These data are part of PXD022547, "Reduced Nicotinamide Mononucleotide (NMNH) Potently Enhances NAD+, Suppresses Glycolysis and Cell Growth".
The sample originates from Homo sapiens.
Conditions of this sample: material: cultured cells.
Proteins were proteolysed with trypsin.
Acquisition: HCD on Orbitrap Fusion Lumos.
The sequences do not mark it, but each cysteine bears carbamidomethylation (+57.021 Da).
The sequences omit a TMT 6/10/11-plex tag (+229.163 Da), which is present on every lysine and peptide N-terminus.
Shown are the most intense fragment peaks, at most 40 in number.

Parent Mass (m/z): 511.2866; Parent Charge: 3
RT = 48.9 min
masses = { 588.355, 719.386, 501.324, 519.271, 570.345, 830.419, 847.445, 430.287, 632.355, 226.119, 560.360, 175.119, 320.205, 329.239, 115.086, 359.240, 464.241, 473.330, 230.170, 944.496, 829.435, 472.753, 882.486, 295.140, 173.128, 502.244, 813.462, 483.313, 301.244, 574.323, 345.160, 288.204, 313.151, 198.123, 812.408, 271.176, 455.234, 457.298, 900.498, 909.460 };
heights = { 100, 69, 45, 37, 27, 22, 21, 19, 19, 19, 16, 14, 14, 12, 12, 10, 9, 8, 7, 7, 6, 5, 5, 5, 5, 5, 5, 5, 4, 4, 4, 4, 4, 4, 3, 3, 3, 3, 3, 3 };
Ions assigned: 175.119 is y1; 288.204 is y2; 359.240 is y3; 519.271 is y4; 632.355 is y5; 719.386 is y6; 847.445 is y7; 944.496 is y8; 472.753 is y8++; 329.239 is b1; 430.287 is b2; 501.324 is b3; 588.355 is b4; 813.462 is b6; 900.498 is b7; 271.176 is y2-NH3; 502.244 is y4-NH3; 829.435 is y7-H2O; 830.419 is y7-NH3; 464.241 is y8-NH3++; 483.313 is b3-H2O; 570.345 is b4-H2O; 882.486 is b7-H2O; 301.244 is a1; 473.330 is a3; 560.360 is a4; 198.123 is internal-PQ-CO; 226.119 is internal-PQ; 295.140 is internal-SPQ-H2O; 313.151 is internal-SPQ; 345.160 is internal-LCA; 230.170 is whole tag
Candidate: VTASPQSLCALR (confidence 0.99)
Formula: C62[13C]4H115N18[15N]O20S
Calculated monoisotopic mass: 1530.8391 Da
Error: -0.7 ppm
Intensity explained: 92%
Bond coverage: 11 of 11
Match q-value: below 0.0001
Species: Bos taurus
Precursor neutral mass: 1530.838 Da